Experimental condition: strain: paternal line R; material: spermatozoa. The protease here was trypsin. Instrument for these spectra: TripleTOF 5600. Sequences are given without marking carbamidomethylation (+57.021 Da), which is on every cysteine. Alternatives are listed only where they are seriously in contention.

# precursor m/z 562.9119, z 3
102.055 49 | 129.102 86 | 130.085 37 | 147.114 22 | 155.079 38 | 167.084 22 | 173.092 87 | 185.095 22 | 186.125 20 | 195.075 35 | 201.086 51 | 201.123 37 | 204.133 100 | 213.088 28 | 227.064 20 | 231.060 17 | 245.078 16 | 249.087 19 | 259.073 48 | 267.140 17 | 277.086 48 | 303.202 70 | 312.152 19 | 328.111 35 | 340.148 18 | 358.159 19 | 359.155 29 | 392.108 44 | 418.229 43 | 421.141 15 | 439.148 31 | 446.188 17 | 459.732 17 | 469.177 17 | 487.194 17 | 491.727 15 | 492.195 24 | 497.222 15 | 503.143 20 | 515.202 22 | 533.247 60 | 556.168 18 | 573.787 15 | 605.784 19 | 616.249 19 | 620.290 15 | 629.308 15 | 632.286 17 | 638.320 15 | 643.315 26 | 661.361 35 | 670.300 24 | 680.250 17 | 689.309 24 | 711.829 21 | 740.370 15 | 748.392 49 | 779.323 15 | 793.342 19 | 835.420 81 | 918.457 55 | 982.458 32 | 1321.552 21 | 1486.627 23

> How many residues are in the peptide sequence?
The peptide is 15 residues long.

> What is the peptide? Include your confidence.
AEM(ox)EDLM(ox)SSKDDVGK
Chance of being right: 0.99

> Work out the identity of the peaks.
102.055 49 immonium E | 129.102 86 y1-H2O | 130.085 37 y1-NH3 | 147.114 22 y1 | 155.079 38 n/a | 167.084 22 n/a | 173.092 87 a2 | 185.095 22 n/a | 186.125 20 y2-H2O | 195.075 35 n/a | 201.086 51 b2 | 201.123 37 n/a | 204.133 100 y2 | 213.088 28 n/a | 227.064 20 n/a | 231.060 17 n/a | 245.078 16 n/a | 249.087 19 n/a | 259.073 48 n/a | 267.140 17 n/a | 277.086 48 n/a | 303.202 70 y3 | 312.152 19 n/a | 328.111 35 n/a | 340.148 18 EDL-H2O internal | 358.159 19 EDL internal | 359.155 29 KDD internal | 392.108 44 n/a | 418.229 43 y4 | 421.141 15 n/a | 439.148 31 n/a | 446.188 17 SKDD internal | 459.732 17 y9-CH4SO^2 | 469.177 17 n/a | 487.194 17 n/a | 491.727 15 y9^2 | 492.195 24 n/a | 497.222 15 n/a | 503.143 20 n/a | 515.202 22 n/a | 533.247 60 y5 | 556.168 18 n/a | 573.787 15 y11-CH4SO^2 | 605.784 19 y11^2 | 616.249 19 n/a | 620.290 15 n/a | 629.308 15 n/a | 632.286 17 n/a | 638.320 15 n/a | 643.315 26 n/a | 661.361 35 y6 | 670.300 24 y12^2 | 680.250 17 n/a | 689.309 24 n/a | 711.829 21 n/a | 740.370 15 n/a | 748.392 49 y7 | 779.323 15 n/a | 793.342 19 n/a | 835.420 81 y8 | 918.457 55 y9-CH4SO | 982.458 32 y9 | 1321.552 21 n/a | 1486.627 23 y13

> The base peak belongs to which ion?
The signal at m/z 204.133 is annotated y2: the last 2 residues (GK), charge 1+.

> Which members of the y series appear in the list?
y1, y2, y3, y4, y5, y6, y7, y8, y9, y11, y12 and y13.

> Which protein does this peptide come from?
Myosin-9 (MYH9, G1SL68), residues 1504 to 1518.

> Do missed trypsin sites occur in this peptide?
Missed after K10; count 1.